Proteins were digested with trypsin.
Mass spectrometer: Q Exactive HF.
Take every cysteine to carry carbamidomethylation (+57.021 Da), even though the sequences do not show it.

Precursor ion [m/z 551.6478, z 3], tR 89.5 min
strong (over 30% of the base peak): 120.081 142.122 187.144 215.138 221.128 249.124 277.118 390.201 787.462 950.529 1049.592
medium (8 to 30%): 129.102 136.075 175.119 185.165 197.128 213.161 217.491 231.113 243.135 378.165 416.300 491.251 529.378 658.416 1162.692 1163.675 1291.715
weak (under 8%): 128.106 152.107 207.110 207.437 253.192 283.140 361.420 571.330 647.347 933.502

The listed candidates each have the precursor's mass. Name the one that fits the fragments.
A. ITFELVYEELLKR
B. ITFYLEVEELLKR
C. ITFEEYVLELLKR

Option A. Matched b and y ions by option: 11 for A, 7 for B and 8 for C.

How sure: 0.99
Matched peaks: 120.081 [Imm-F], 136.075 [Imm-Y], 175.119 [y1], 185.165 [internal LV-CO], 187.144 [a2], 197.128 [b2-H2O], 213.161 [internal LV], 215.138 [b2], 221.128 [internal TF-CO], 231.113 [internal TF-H2O], 243.135 [internal EL], 249.124 [internal TF], 277.118 [internal FE], 378.165 [internal TFE], 390.201 [internal FEL], 416.300 [y3], 491.251 [b4], 529.378 [y4], 658.416 [y5], 787.462 [y6], 933.502 [y7-NH3], 950.529 [y7], 1049.592 [y8], 1162.692 [y9], 1291.715 [y10]